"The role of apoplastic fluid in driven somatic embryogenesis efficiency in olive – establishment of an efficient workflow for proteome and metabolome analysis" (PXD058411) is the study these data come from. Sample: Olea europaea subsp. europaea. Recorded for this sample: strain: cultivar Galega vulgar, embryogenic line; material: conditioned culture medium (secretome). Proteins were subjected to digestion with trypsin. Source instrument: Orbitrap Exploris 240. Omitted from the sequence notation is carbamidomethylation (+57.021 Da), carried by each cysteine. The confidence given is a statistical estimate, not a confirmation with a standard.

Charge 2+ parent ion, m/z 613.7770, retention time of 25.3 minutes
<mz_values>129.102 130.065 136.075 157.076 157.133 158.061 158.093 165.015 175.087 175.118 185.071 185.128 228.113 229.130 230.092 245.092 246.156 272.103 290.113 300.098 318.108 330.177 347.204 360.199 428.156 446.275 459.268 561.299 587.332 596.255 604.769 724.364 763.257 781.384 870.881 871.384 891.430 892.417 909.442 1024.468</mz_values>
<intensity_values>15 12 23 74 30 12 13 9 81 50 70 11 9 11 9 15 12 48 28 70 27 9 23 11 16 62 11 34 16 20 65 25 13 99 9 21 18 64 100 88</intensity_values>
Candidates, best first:
1) W[+15.9949]DQGYDVTAR (90%)
Modified residues: oxidation on W1 | Chemical formula: C53H75N15O19 | Precursor error: +2.5 ppm | Share of listed intensity explained: 69% | Backbone bonds with an ion: 9 of 9 | Precursor neutral mass: 1225.539 Da
Marked peaks:
136.075 → imm Y
158.093 → y1-NH3
175.087 → a1
175.118 → y1
229.130 → y2-NH3
246.156 → y2
290.113 → a2
300.098 → b2-H2O
318.108 → b2
330.177 → y3-NH3
347.204 → y3
428.156 → b3-H2O
446.275 → y4
561.299 → y5
604.769 → prec-H2O 2+
724.364 → y6
781.384 → y7
891.430 → y8-H2O
892.417 → y8-NH3
909.442 → y8
1024.468 → y9